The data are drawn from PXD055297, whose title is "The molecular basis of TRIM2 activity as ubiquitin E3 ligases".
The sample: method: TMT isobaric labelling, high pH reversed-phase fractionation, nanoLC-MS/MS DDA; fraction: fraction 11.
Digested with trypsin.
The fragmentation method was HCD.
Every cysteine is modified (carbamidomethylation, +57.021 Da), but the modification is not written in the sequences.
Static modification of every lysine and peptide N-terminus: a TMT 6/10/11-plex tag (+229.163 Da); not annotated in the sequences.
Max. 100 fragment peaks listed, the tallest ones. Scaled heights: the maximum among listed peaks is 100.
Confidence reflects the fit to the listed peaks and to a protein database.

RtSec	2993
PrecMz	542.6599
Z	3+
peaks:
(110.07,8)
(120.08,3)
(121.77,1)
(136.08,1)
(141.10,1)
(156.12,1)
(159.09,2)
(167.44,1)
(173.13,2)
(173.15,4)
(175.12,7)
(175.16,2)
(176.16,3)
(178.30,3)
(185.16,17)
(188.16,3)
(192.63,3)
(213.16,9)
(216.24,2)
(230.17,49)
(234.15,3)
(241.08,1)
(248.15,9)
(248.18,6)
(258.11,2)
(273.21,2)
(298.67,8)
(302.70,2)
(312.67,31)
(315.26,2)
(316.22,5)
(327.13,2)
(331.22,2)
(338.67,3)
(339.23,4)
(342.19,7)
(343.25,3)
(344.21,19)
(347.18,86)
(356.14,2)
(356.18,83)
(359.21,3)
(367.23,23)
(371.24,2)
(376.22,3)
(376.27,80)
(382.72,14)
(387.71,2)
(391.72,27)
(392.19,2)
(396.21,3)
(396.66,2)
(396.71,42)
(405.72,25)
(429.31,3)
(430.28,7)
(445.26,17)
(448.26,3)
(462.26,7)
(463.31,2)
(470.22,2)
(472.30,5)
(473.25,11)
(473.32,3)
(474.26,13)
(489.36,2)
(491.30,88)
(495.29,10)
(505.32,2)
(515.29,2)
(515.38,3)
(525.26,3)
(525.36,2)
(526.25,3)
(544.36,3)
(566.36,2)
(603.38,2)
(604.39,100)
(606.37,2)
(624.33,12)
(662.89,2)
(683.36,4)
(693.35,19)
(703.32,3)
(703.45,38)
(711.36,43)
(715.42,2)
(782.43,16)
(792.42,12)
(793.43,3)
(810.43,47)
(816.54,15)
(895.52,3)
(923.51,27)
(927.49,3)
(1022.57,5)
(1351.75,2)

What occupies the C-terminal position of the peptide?
That is lysine (K).

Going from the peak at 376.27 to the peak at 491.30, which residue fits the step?
Observed 115.03, residue mass 115.03, matched to aspartate (D).

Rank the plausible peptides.
1. HQESVLVLDK	0.99

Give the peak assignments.
110.07 → imm. H
185.16 → internal-VL-28
213.16 → internal-VL
230.17 → intact tag
248.15 → b2^2+
258.11 → internal-QE
302.70 → y3^2+
312.67 → b3^2+
339.23 → a1
347.18 → b4-18^2+
356.18 → b4^2+
367.23 → b1
376.27 → y1
396.71 → b5-18^2+
405.72 → b5^2+
462.26 → b6^2+
491.30 → y2
495.29 → b2
604.39 → y3
624.33 → b3
693.35 → b4-18
703.45 → y4
711.36 → b4
782.43 → a5
792.42 → b5-18
810.43 → b5
816.54 → y5
895.52 → a6
923.51 → b6

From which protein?
Exostosin-2 (Ext2, P70428, Mus musculus), residues 276 to 285.